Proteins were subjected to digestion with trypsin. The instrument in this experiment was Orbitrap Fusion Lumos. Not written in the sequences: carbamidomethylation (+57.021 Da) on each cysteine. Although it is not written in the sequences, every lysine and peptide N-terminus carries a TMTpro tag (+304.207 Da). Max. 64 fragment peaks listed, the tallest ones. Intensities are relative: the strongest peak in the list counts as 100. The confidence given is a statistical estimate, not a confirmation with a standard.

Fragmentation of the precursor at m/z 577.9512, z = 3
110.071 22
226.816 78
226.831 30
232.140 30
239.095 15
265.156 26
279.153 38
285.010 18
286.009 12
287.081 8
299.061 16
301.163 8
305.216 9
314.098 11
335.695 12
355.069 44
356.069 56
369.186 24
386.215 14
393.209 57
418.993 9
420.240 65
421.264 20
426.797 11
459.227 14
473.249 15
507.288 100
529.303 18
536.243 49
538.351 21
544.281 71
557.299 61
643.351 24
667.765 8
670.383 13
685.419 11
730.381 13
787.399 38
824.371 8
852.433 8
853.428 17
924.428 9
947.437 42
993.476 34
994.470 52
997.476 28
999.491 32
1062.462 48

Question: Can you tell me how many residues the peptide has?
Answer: Length: 13 residues.

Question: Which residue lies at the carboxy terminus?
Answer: Arginine, R.

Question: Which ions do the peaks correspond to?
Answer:
| m/z | ion |
|---|---|
| 386.215 | y3+ |
| 473.249 | y4+ |
| 544.281 | y5+ |
| 643.351 | y6+ |
| 730.381 | y7+ |
| 787.399 | y8+ |
| 947.437 | y9+ |
| 1062.462 | y10+ |
| 420.240 | b1+ |
| 557.299 | b2+ |
| 279.153 | b2++ |
| 670.383 | b3+ |
| 335.695 | b3++ |
| 393.209 | b4++ |
| 369.186 | y3-NH3+ |
| 536.243 | b7-H2O++ |
| 529.303 | a2+ |
| 110.071 | immonium H |
| 305.216 | tag ion |

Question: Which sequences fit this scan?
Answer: DHLDCGSVASPNR (prob. 0.99)

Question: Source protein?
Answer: Urocanate hydratase (hutU, Q6MJM2), residues 440 to 452.

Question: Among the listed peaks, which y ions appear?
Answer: y3, y4, y5, y6, y7, y8, y9 and y10.

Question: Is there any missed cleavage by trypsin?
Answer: There are none.